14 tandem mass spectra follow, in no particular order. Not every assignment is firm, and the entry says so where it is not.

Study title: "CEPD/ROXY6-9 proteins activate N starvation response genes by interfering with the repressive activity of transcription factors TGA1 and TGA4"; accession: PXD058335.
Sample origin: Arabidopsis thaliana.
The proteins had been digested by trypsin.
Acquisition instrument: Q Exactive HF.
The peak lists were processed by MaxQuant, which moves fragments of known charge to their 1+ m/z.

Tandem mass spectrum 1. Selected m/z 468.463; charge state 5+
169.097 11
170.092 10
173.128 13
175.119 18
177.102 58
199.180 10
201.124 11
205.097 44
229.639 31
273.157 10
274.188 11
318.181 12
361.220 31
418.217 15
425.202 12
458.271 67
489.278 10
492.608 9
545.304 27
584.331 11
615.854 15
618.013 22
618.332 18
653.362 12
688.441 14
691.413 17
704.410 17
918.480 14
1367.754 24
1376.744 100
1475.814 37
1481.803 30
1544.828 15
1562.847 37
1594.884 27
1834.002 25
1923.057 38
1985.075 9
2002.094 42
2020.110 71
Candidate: no peptide assigned
Observed mass: 2337.279 Da

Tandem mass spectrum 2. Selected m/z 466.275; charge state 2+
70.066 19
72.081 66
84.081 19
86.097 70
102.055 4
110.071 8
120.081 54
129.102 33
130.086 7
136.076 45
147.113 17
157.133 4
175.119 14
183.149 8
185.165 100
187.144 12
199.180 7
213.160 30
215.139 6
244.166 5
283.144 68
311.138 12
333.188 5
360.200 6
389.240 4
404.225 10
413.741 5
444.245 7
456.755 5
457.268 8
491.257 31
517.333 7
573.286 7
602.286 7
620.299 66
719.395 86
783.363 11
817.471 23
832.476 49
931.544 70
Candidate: VLSDKLEK, 80%
Observed mass: 930.535 Da
Labelled peaks:
70.066 19 ?
72.081 66 V immonium
84.081 19 K-17 immonium
86.097 70 L/I immonium
102.055 4 E immonium
110.071 8 ?
120.081 54 ?
129.102 33 y1-18
130.086 7 y1-17
136.076 45 ?
147.113 17 y1
157.133 4 ?
175.119 14 ?
183.149 8 ?
185.165 100 a2
187.144 12 ?
199.180 7 ?
213.160 30 b2
215.139 6 ?
244.166 5 ?
283.144 68 ?
311.138 12 ?
333.188 5 ?
360.200 6 y6^2+
389.240 4 y3
404.225 10 ?
413.741 5 ?
444.245 7 internal LSDK
456.755 5 ?
457.268 8 p-18^2+
491.257 31 ?
517.333 7 y4
573.286 7 ?
602.286 7 ?
620.299 66 ?
719.395 86 y6
783.363 11 ?
817.471 23 ?
832.476 49 y7
931.544 70 p

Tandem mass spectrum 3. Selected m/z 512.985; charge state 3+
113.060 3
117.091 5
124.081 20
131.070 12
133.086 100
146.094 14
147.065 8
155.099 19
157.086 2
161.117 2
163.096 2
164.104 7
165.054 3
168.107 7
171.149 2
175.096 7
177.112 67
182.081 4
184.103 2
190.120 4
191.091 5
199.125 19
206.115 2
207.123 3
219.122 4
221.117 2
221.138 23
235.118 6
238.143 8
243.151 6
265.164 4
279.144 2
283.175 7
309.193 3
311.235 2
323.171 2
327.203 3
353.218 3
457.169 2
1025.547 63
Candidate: unassigned
Observed mass: 1535.933 Da

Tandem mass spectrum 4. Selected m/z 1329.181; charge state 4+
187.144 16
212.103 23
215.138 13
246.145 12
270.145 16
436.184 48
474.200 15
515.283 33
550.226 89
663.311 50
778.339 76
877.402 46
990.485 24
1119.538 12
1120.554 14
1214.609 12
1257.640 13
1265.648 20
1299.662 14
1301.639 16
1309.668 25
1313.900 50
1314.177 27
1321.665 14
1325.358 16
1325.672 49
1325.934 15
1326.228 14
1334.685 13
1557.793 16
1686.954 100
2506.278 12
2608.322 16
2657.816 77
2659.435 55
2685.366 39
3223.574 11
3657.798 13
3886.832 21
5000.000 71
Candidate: none found
Observed mass: 5312.695 Da

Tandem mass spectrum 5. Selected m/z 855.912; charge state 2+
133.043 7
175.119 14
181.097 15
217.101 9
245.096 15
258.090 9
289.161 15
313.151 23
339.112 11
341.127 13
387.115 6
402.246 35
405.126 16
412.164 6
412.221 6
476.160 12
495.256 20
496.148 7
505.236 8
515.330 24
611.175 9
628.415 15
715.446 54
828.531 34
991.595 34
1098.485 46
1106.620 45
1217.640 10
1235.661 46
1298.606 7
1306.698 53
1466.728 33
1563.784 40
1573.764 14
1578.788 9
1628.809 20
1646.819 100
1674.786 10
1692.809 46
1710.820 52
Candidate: not identified
Observed mass: 1709.809 Da

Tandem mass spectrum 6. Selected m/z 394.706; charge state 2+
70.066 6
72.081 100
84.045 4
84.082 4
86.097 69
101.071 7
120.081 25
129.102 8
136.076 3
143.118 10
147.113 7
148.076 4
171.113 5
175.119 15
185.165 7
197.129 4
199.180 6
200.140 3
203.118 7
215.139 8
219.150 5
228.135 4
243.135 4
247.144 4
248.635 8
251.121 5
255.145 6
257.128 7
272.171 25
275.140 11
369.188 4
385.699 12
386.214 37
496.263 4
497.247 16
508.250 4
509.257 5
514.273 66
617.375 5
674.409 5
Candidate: no reliable match
Observed mass: 787.397 Da

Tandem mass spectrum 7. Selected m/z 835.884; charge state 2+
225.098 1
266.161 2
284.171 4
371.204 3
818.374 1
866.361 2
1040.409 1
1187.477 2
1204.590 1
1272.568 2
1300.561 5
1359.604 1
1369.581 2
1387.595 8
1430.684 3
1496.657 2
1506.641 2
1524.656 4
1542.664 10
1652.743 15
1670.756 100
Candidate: unassigned
Observed mass: 1669.753 Da

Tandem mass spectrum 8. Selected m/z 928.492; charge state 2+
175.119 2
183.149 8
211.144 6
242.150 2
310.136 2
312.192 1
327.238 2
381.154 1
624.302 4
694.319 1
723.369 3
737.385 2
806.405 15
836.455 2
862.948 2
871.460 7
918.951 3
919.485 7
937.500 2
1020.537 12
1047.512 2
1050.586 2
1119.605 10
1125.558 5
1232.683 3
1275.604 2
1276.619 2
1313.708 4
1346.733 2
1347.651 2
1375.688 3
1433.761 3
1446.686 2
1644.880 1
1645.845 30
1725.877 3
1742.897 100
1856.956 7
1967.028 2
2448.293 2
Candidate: unknown
Observed mass: 1854.969 Da

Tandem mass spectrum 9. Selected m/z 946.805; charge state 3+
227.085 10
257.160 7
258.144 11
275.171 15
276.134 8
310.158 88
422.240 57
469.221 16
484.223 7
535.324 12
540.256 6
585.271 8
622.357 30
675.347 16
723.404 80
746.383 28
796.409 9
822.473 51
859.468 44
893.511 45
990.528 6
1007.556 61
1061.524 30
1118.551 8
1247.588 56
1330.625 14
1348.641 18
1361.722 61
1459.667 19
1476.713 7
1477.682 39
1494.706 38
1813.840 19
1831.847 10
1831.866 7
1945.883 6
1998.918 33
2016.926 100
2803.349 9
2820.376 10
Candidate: not identified
Observed mass: 2837.393 Da

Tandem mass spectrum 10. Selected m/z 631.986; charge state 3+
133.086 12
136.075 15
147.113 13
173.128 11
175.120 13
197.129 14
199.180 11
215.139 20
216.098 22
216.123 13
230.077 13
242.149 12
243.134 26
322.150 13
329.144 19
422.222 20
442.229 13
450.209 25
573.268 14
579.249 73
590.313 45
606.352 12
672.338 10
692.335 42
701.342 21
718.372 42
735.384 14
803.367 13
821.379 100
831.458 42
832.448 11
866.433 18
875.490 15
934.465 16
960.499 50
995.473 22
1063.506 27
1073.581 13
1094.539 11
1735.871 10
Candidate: NDVLMVQVEMEAISSTK, 90%
PTMs: none
Molecular formula: C79H136N20O29S2
Observed mass: 1892.936 Da
Order not shown by the fragments: N1-D2, A12-I13, S14-T16
Labelled peaks:
133.086 12 ?
136.075 15 ?
147.113 13 y1
173.128 11 ?
175.120 13 ?
197.129 14 ?
199.180 11 ?
215.139 20 ?
216.098 22 ?
216.123 13 ?
230.077 13 b2
242.149 12 ?
243.134 26 ?
322.150 13 ?
329.144 19 b3
422.222 20 y4
442.229 13 b4
450.209 25 ?
573.268 14 b5
579.249 73 ?
590.313 45 ?
606.352 12 y6
672.338 10 b6
692.335 42 ?
701.342 21 ?
718.372 42 y7-17
735.384 14 y7
803.367 13 ?
821.379 100 ?
831.458 42 ?
832.448 11 ?
866.433 18 y8
875.490 15 ?
934.465 16 ?
960.499 50 ?
995.473 22 y9
1063.506 27 ?
1073.581 13 ?
1094.539 11 y10
1735.871 10 ?

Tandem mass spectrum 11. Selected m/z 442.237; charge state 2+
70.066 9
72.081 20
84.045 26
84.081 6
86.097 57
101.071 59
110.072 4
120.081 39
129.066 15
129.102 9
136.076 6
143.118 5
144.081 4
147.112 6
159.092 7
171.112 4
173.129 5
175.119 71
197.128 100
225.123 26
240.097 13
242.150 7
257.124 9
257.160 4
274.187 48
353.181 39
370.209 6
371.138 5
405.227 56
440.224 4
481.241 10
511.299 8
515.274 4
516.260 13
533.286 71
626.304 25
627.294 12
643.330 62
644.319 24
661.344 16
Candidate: no confident match
Observed mass: 882.459 Da

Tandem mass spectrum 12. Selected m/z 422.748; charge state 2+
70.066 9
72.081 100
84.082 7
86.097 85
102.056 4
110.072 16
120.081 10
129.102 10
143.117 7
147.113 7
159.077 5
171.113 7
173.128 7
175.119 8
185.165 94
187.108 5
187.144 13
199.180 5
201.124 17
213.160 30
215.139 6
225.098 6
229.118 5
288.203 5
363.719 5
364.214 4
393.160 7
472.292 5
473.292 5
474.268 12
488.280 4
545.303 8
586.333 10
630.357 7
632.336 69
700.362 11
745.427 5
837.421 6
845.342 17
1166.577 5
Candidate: LVSAIGER, 65%
Observed mass: 843.481 Da
Labelled peaks:
70.066 9 ?
72.081 100 V immonium
84.082 7 ?
86.097 85 L/I immonium
102.056 4 E immonium
110.072 16 ?
120.081 10 ?
129.102 10 ?
143.117 7 internal IG-28
147.113 7 ?
159.077 5 internal SA
171.113 7 internal IG
173.128 7 ?
175.119 8 y1
185.165 94 a2
187.108 5 internal VS
187.144 13 ?
199.180 5 ?
201.124 17 ?
213.160 30 b2
215.139 6 ?
225.098 6 ?
229.118 5 ?
288.203 5 ?
363.719 5 ?
364.214 4 ?
393.160 7 ?
472.292 5 ?
473.292 5 ?
474.268 12 y4
488.280 4 ?
545.303 8 y5
586.333 10 ?
630.357 7 ?
632.336 69 y6
700.362 11 ?
745.427 5 ?
837.421 6 ?
845.342 17 ?
1166.577 5 ?

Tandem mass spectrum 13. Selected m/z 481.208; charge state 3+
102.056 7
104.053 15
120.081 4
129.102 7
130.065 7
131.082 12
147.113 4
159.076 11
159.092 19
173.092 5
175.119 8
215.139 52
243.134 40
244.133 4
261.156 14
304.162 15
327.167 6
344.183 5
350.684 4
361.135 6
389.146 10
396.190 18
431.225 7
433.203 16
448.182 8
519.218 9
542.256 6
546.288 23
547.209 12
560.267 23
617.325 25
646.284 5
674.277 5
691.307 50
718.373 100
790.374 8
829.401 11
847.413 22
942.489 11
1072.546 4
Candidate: unassigned
Observed mass: 1440.602 Da

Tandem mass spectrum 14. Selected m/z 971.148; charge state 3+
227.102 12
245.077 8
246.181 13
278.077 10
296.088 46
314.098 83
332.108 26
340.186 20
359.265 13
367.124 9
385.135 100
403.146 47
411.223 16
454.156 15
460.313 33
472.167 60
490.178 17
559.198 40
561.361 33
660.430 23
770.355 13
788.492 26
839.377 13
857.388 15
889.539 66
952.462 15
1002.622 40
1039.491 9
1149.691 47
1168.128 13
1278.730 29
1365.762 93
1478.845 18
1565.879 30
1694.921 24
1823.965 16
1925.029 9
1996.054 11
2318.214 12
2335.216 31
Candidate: no confident match
Observed mass: 2910.422 Da